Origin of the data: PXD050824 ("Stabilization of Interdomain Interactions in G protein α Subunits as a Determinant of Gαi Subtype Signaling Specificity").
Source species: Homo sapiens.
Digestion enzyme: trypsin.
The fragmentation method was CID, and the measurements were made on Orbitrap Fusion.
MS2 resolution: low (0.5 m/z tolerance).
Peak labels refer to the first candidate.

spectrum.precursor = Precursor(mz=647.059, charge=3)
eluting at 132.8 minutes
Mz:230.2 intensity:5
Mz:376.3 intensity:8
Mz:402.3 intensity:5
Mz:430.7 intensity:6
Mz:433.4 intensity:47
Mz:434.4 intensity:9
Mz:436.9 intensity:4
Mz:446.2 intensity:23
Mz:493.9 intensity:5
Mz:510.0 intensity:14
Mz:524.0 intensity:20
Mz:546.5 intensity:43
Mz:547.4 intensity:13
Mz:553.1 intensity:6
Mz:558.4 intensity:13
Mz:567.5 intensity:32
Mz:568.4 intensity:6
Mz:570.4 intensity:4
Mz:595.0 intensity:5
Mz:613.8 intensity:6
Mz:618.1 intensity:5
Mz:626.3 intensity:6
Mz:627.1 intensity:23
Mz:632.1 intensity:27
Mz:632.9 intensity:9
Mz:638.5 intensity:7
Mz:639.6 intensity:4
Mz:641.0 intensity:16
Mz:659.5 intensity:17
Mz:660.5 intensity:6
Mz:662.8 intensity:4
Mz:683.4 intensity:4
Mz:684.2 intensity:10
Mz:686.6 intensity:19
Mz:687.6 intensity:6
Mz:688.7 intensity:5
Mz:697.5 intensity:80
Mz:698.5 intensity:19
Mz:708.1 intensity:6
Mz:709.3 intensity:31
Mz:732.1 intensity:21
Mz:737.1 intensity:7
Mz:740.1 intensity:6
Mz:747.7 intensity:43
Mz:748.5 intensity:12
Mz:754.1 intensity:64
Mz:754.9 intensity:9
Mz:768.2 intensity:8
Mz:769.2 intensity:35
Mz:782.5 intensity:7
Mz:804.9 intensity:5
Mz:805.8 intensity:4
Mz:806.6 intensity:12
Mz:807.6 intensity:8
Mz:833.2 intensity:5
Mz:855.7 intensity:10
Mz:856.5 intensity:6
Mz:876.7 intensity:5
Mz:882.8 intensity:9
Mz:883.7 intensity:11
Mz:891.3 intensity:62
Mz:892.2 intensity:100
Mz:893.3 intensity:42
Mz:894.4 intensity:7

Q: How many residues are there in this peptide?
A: Residues: 11.

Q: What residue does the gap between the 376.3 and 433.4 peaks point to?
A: The residue mass of glycine (G) is 57.0, which matches the gap of 57.1.

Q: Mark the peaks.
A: y1 +K[TMT6plex] at 376.3 | y2 +G at 433.4 | y3 +L at 546.5 | y4 +L at 659.5 | y5 +F at 806.6 | y9(2+) at 747.7 | b2 +[TMT6plex]-TD at 446.2 | b3(2+) +K[TMT6plex] at 402.3 | b5(2+) +GW at 524.0 | b6(2+) +S at 567.5 | b7(2+) +F at 641.0 | b8(2+) +L at 697.5 | b9(2+) +L at 754.1 | b10(2+) +G at 782.5 | b6-H2O(2+) at 558.4 | b7-H2O(2+) at 632.1 | y2 isotope at 434.4 | y3 isotope at 547.4 | y4 isotope at 660.5 | y5 isotope at 807.6

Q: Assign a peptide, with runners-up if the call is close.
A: [TMT6plex]-TDK[TMT6plex]GWSFLLGK[TMT6plex]
Conf.: near certain, 99%
Next best: -

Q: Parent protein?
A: Leucyl-cystinyl aminopeptidase (LNPEP, Q9UIQ6), residues 870 to 880.

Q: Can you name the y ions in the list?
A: y1, y2, y3, y4, y5 and y9.

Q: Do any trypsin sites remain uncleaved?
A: Cleavage did not occur after K3; the total is 1.

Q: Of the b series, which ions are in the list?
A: b2, b3, b5, b6, b7, b8, b9 and b10.